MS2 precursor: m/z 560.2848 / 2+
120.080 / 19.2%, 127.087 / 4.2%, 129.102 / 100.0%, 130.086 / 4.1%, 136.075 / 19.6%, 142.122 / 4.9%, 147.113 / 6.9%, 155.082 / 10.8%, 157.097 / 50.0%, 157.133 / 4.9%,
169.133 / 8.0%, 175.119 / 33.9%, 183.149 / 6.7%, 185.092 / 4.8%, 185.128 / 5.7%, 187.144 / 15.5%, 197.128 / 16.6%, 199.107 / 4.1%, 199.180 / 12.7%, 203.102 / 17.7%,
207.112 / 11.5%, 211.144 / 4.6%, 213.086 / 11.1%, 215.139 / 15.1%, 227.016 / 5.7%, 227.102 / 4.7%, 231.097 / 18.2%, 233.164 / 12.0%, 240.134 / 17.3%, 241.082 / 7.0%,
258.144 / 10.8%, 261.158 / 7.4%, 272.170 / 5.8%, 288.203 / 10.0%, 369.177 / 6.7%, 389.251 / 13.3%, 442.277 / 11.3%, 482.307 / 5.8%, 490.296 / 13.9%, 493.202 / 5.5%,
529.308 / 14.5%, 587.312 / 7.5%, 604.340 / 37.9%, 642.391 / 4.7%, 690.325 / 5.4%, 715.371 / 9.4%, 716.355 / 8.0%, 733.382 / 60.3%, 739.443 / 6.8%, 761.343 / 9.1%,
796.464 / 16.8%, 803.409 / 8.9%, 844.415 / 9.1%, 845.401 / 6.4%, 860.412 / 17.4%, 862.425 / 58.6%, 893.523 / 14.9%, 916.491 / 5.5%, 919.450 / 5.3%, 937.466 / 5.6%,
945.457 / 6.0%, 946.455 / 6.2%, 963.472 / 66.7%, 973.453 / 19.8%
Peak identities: 175.119 -> y1 +R, 288.203 -> y2 +L, 389.251 -> y3 +T, 490.296 -> y4 +T, 604.340 -> y5 +N, 733.382 -> y6 +E, 862.425 -> y7 +E, 963.472 -> y8 +T, 157.097 -> b1 +[Carbamyl]-L, 258.144 -> b2 +T, 945.457 -> b8, 587.312 -> y5-NH3, 715.371 -> y6-H2O, 716.355 -> y6-NH3, 844.415 -> y7-H2O, 845.401 -> y7-NH3, 240.134 -> b2-H2O, 369.177 -> b3-H2O, 129.102 -> a1, 185.092 -> TT-H2O internal, 187.144 -> TL-CO internal, 197.128 -> TL-H2O internal, 203.102 -> TT internal, 213.086 -> TE-H2O internal, 215.139 -> TL internal, 231.097 -> TE internal, 946.455 -> b8 isotope
Sequences that fit:
1. [Carbamyl]-LTEENTTLR [fairly confident, 90%]
Modified residues: carbamylation on the N-terminus
Theoretical neutral mass: 1118.5568 Da
Cleavages seen: 8 of 8
Observed mass: 1118.555 Da

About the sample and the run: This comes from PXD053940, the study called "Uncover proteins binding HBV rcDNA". The sample analysed here came from Homo sapiens. Sample conditions: strain: HepG2-NTCP-K7; material: cell extract; time: 5 min; extract: streptavidin bead pull-down, urea elution. Enzyme used for proteolysis: trypsin. MS/MS on Orbitrap Exploris 480, fragmentation by HCD.